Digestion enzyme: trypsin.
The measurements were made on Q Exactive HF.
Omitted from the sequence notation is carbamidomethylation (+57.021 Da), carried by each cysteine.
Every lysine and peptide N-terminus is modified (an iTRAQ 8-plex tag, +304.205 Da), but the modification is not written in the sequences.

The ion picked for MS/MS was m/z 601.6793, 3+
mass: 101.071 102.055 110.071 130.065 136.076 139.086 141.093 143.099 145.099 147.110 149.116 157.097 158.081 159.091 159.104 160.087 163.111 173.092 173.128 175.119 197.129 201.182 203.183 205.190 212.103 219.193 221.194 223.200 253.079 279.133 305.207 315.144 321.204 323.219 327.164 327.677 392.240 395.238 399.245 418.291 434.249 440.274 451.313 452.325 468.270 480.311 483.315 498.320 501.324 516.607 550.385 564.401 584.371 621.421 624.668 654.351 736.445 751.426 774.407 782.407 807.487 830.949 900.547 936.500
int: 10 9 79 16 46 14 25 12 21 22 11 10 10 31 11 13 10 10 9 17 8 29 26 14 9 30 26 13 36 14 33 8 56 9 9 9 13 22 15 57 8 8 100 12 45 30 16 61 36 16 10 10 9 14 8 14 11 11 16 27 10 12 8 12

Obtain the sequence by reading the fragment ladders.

Neutral precursor mass: 1802.016 Da, from m/z 601.6793 at charge 3+.

y series | from C-terminus | start H2O + H+ (19.018):
y1 451.313: +432.295 = K(+304.21)
y2 564.401: +113.088 = L/I
y3 621.421: +57.020 = G
y4 736.445: +115.024 = D
y5 807.487: +71.042 = A
Spacing between the final y ion and MH+: 995.54 = a gap that this step does not resolve

b series, N-terminal residue first, counted from a proton (1.007):
b1 468.270: +467.263 = Y with the terminal +304.21
b2 654.351: +186.081 = W
b3 782.407: +128.056 = Q

b 782.407 plus y 807.487 differs from the neutral mass plus two protons by 214.14 = maybe L/I + T; order not shown

Partial sequence: YWQ{214.14}ADGLK. L = Leu or Ile.

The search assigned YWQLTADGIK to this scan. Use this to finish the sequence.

LT accounts for the 214.14 gap (calc. 214.132).
Calculated mass 1802.019 Da; observed 1802.016 Da.

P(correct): 99%
Ion assignments: 451.31 = y1 +K; 564.40 = y2 +I; 621.42 = y3 +G; 736.45 = y4 +D; 807.49 = y5 +A; 468.27 = b1 +Y; 654.35 = b2 +W; 782.41 = b3 +Q; 395.24 = y5-H2O 2+; 440.27 = a1; 101.07 = immonium Q; 136.08 = immonium Y; 159.09 = immonium W